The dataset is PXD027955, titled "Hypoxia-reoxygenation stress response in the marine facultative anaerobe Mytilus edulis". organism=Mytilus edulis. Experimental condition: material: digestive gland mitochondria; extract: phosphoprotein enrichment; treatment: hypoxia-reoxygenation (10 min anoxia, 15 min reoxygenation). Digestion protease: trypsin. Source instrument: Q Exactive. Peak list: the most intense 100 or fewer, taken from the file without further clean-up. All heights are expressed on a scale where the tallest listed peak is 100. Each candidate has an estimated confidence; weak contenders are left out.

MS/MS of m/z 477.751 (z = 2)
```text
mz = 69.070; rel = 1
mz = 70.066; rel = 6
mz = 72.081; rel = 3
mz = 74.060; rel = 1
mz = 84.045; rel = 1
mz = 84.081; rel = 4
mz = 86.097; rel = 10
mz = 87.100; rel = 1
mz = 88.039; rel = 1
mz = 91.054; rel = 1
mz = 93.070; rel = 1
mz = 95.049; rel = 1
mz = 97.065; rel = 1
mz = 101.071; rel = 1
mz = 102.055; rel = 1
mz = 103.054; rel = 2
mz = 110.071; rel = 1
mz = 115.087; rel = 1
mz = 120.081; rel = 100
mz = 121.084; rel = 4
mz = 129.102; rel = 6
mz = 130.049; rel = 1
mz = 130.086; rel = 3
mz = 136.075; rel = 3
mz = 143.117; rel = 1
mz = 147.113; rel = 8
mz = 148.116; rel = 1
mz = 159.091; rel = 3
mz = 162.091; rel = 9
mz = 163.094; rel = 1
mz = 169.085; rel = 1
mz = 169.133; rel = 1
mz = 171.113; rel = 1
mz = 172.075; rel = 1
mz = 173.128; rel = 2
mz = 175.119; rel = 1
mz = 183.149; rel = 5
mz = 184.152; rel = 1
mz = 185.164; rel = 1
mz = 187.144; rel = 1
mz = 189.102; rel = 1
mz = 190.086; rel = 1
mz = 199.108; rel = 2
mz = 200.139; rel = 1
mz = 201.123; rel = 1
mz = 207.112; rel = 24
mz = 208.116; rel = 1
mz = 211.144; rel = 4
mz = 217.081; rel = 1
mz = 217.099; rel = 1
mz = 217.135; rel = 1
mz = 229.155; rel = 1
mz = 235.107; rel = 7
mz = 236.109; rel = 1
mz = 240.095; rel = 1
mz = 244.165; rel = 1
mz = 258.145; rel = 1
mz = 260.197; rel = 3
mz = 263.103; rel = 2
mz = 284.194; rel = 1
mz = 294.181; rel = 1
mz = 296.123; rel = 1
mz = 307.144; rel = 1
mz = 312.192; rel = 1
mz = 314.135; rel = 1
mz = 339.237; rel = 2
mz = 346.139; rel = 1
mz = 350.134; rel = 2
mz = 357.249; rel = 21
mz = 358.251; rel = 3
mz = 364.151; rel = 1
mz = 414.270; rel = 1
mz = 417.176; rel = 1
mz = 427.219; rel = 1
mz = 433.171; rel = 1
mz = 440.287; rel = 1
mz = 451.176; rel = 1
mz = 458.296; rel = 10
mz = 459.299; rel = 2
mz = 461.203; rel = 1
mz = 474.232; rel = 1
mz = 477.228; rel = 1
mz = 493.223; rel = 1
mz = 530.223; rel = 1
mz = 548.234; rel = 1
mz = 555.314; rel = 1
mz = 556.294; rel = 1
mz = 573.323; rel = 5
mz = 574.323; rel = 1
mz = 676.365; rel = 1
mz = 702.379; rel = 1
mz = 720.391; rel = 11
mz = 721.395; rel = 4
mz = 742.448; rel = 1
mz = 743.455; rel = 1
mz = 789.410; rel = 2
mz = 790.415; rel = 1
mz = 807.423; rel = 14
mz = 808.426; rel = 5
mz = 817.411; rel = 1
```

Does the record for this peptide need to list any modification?
None.

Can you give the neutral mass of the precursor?
Take the m/z, subtract 1.00728, multiply what remains by 2, and you get 953.487 Da.

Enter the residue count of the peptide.
Peptide length = 8 residues.

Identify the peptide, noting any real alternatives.
1) FSFDTPIK (confidence 99%)

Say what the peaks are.
imm F = 120.081, a2 = 207.112, y3 = 357.249, y7 = 807.423, y6 = 720.391, y4 = 458.296, imm L/I = 86.097, y1 = 147.113, b2 = 235.107, imm P = 70.066, y1-H2O = 129.102, internal-PI-CO = 183.149, y5 = 573.323, y7 M+1 = 808.426, imm F M+1 = 121.084, imm K-NH3 = 84.081, internal-PI = 211.144, y6 M+1 = 721.395, y1-NH3 = 130.086, y2 = 260.197, y3 M+1 = 358.251, y4 M+1 = 459.299, y7-H2O = 789.410, internal-FD = 263.103, internal-SFD = 350.134, internal-TP = 199.108, y3-H2O = 339.237, y5-H2O = 555.314, b2-H2O = 217.099, y4-H2O = 440.287, y6-H2O = 702.379, internal-TPI = 312.192, imm T = 74.060, a2 M+1 = 208.116, internal-FDT = 364.151, y7-H2O M+1 = 790.415, y5 M+1 = 574.323, imm L/I M+1 = 87.100, internal-DT = 217.081, y5-NH3 = 556.294, internal-DTP-H2O = 296.123, internal-DTP = 314.135, internal-TPI-H2O = 294.181, imm D = 88.039, internal-FDT-H2O = 346.139, b2 M+1 = 236.109, internal-FDTP = 461.203, internal-PI-CO M+1 = 184.152, y1 M+1 = 148.116, internal-TP-CO = 171.113, internal-DTPI = 427.219

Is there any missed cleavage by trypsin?
No missed sites.

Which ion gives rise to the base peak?
The peak at m/z 120.081 comes from imm F, that is, the immonium ion of phenylalanine.

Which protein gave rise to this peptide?
CLIC2 (MEDL_40750, A0A8S3T1F6), residues 241 to 248.